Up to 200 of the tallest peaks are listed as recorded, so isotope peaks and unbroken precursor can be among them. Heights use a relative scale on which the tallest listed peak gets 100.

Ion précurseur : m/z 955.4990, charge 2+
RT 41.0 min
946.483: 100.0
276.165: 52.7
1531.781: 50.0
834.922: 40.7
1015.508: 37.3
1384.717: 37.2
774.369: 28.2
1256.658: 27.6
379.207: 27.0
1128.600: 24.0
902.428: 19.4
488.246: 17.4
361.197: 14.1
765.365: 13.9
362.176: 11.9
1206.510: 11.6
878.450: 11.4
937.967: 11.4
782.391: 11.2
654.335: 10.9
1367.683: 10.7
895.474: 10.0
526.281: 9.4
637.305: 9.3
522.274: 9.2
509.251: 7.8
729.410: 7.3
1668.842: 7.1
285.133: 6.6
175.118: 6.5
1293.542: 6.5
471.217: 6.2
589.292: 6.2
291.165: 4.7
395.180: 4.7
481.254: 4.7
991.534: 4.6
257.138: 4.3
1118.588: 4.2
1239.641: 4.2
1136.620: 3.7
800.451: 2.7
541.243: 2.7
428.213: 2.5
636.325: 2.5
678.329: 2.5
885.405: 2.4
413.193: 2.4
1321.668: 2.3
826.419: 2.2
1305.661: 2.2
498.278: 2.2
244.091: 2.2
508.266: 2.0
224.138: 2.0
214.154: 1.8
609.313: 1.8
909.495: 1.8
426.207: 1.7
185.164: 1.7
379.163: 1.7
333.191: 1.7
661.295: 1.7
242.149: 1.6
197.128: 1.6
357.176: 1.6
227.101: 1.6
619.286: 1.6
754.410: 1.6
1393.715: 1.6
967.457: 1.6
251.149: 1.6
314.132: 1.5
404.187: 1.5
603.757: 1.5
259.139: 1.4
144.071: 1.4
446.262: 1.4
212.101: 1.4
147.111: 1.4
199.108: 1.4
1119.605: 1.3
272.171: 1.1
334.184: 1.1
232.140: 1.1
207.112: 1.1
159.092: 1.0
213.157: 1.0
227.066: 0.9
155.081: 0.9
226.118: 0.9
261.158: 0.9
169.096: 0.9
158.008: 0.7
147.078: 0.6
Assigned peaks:
m/z 175.12: y1
m/z 276.17: y2
m/z 488.25: y4
m/z 589.29: y5
m/z 774.37: y7
m/z 902.43: y8
m/z 1015.51: y9
m/z 508.27: y9++
m/z 1128.60: y10
m/z 1256.66: y11
m/z 1384.72: y12
m/z 1531.78: y13
m/z 1668.84: y14
m/z 834.92: y14++
m/z 242.15: b2
m/z 379.21: b3
m/z 526.28: b4
m/z 654.34: b5
m/z 782.39: b6
m/z 895.47: b7
m/z 1136.62: b9
m/z 259.14: y2-NH3
m/z 471.22: y4-NH3
m/z 885.41: y8-NH3
m/z 1239.64: y11-NH3
m/z 1367.68: y12-NH3
m/z 826.42: y14-NH3++
m/z 224.14: b2-H2O
m/z 361.20: b3-H2O
m/z 362.18: b3-NH3
m/z 509.25: b4-NH3
m/z 636.33: b5-H2O
m/z 637.31: b5-NH3
m/z 765.37: b6-NH3
m/z 878.45: b7-NH3
m/z 991.53: b8-NH3
m/z 1119.61: b9-NH3
m/z 214.15: a2
m/z 498.28: a4
m/z 946.48: precursor-H2O++
m/z 199.11: int TP
m/z 251.15: int LH
m/z 257.14: int HF-CO
m/z 285.13: int HF
m/z 314.13: int TPD
m/z 413.19: int HFQ
Possible peptides:
#1 QLHFQQILQGQTPDTR (prob. 99%)
Modified residues: none | Molecular formula: C83H132N26O26 | Precursor error: +1.5 ppm | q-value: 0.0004

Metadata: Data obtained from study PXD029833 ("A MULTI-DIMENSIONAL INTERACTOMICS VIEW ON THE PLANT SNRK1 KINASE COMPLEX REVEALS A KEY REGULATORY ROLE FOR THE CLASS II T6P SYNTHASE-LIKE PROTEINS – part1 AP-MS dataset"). Species of origin: Arabidopsis thaliana. Proteolytic enzyme: trypsin.